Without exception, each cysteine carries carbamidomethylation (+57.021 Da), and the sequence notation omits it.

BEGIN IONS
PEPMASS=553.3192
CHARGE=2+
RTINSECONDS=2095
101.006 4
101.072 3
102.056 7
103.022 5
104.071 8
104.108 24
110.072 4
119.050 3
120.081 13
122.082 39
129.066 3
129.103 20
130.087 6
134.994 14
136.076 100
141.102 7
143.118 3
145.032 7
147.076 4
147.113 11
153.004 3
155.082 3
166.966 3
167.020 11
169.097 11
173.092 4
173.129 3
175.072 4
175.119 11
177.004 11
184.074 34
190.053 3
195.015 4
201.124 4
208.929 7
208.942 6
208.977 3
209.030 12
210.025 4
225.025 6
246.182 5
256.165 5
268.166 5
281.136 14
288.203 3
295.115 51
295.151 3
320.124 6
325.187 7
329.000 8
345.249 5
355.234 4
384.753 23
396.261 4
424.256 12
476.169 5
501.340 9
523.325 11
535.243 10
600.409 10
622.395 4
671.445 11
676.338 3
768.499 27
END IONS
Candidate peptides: {"SSYPAVGVVVK": "99%"}
PTMs: none
Molecular formula: C51H84N12O15
Calculated monoisotopic mass: 1104.6179 Da
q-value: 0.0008
Interpreted peaks: imm Y at 136.08, y8 at 768.50, y8++ at 384.75, y1-H2O at 129.10, internal PAVGV at 424.26, y1 at 147.11, y7 at 671.45, internal PAVGVV at 523.33, y6 at 600.41, y5 at 501.34, internal PAVG at 325.19, b3-H2O at 320.12, y1-NH3 at 130.09, internal PAV at 268.17, y2 at 246.18, y3 at 345.25, internal VGV at 256.17, a2 at 147.08, b2 at 175.07, internal VGVV at 355.23

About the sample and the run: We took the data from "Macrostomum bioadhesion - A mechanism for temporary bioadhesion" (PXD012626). Sample organism: Macrostomum lignano. Sample conditions: strain: DV1. The peptides come from proteins digested with trypsin. Spectra were acquired by HCD fragmentation; the instrument was Q Exactive.